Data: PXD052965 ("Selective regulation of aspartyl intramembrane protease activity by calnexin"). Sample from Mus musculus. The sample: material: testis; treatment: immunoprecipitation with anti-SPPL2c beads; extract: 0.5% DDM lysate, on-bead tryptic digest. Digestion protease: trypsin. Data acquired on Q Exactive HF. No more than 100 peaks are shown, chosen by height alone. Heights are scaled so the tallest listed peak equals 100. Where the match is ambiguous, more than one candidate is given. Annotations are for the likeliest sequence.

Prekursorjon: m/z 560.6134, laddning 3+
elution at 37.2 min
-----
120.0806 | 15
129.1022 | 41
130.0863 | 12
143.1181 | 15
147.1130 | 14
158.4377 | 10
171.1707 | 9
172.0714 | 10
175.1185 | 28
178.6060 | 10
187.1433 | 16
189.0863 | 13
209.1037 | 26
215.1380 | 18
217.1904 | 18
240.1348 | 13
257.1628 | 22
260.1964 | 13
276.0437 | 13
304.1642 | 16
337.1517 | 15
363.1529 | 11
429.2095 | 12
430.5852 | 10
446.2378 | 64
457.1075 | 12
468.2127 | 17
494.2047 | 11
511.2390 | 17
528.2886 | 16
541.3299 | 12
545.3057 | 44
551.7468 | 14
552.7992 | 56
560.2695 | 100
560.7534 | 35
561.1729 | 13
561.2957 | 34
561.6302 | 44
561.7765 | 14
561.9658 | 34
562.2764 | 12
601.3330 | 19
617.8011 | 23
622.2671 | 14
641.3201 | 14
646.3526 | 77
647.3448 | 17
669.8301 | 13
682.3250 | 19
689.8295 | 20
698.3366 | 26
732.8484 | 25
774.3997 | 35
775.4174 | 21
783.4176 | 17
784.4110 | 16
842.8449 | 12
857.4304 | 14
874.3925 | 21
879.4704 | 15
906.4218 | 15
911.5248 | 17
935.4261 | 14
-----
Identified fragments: 646.3526 = y6; 446.2378 = y4; 545.3057 = y5; 774.3997 = y7; 175.1185 = y1; 698.3366 = y13++; 617.8011 = b13++; 689.8295 = y13-NH3++; 647.3448 = y6 13C; 304.1642 = y2; 906.4218 = b10; 641.3201 = y11++; 669.8301 = y12++; 429.2095 = y4-NH3; 172.0714 = b3
Best hit: GGGLGGHNQQQTVAAER
Confidence: very high
Elemental formula: C67H110N26O25
Monoisotopic mass: 1678.8135 Da
Mass error: +2.9 ppm
Share of listed intensity explained: 30%
From protein: Signal peptide peptidase-like 2C (Sppl2c, A2A6C4)
Protein positions: 227-243
Species: Mus musculus
Observed mass: 1678.818 Da